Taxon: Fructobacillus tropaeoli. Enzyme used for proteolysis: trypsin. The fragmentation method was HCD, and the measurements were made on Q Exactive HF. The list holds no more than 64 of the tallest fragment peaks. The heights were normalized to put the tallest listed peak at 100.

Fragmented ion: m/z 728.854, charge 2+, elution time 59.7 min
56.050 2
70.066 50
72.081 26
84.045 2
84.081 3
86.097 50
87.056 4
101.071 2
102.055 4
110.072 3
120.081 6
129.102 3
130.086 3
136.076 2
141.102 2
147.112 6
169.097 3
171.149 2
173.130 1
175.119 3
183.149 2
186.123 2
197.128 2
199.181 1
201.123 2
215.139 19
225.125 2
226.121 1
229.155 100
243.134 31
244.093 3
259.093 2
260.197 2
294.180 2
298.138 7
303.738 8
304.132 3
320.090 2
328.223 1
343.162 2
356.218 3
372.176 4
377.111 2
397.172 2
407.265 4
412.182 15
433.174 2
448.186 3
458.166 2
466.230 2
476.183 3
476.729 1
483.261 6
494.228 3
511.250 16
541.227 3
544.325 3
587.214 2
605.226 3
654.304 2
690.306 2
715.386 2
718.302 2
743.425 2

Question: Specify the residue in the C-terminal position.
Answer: L/I (leucine or isoleucine).

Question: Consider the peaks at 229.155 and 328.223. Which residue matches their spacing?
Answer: Taking the difference yields 99.068, in agreement with valine (V), residue mass 99.068.

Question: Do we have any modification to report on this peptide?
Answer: Yes, this peptide carries oxidation on M3.

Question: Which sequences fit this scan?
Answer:
* GDM(ox)GVEIPAENVPL [very strong, 99%]

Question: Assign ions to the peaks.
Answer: 229.16 -> y(2); 86.10 -> imm. L/I; 70.07 -> imm. P; 243.13 -> int. EI; 72.08 -> imm. V; 215.14 -> int. EI-CO; 511.25 -> int. PAENV; 412.18 -> b(5)-CH4SO; 298.14 -> int. PAE; 102.06 -> imm. E; 87.06 -> imm. N; 448.19 -> a(5); 304.13 -> int. M(ox)GV; 169.10 -> int. PA; 541.23 -> b(6)-CH4SO; 244.09 -> int. EN; 476.18 -> b(5); 605.23 -> b(6); 84.05 -> imm. E-H2O; 433.17 -> int. M(ox)GVE; 320.09 -> b(3); 197.13 -> int. VP; 587.21 -> b(6)-H2O; 377.11 -> b(4); 343.16 -> int. ENV; 141.10 -> int. PA-CO; 458.17 -> b(5)-H2O; 225.13 -> int. EI-H2O; 718.30 -> b(7); 328.22 -> y(3)

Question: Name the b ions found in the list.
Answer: b3, b4, b5, b6 and b7.

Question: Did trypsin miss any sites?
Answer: None were missed.